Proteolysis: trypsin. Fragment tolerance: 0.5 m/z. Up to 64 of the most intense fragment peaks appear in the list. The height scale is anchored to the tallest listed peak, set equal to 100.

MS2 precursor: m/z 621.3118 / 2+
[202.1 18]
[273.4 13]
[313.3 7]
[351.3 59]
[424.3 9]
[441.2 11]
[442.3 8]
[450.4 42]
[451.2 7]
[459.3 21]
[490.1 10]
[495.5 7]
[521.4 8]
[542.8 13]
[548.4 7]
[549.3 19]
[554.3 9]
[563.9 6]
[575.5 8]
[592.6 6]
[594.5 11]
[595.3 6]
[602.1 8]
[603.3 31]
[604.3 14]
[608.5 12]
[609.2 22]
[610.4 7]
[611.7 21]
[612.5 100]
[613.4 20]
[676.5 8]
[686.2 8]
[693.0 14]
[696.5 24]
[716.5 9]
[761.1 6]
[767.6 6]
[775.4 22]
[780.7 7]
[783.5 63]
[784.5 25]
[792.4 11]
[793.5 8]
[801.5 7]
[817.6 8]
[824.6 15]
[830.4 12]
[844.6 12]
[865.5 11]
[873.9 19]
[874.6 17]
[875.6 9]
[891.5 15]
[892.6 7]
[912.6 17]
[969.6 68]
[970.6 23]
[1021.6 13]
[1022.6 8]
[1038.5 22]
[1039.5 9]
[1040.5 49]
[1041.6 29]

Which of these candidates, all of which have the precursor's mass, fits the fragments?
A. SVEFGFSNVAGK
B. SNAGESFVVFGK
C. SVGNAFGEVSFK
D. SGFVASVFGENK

Best fit: B

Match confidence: 99%
Explained peaks:
m/z 202.1: b2
m/z 273.4: b3
m/z 313.3: b4-NH3
m/z 351.3: y3
m/z 441.2: b5-H2O
m/z 450.4: y4
m/z 451.2: y4 M+1
m/z 459.3: b5
m/z 549.3: y5
m/z 612.5: precursor-H2O++
m/z 696.5: y6
m/z 775.4: b8-NH3
m/z 783.5: y7
m/z 784.5: y7 M+1
m/z 792.4: b8
m/z 891.5: b9
m/z 892.6: b9 M+1
m/z 912.6: y8
m/z 969.6: y9
m/z 970.6: y9 M+1
m/z 1021.6: b10-NH3
m/z 1022.6: b10-NH3 M+1
m/z 1038.5: b10
m/z 1039.5: b10 M+1
m/z 1040.5: y10
m/z 1041.6: y10 M+1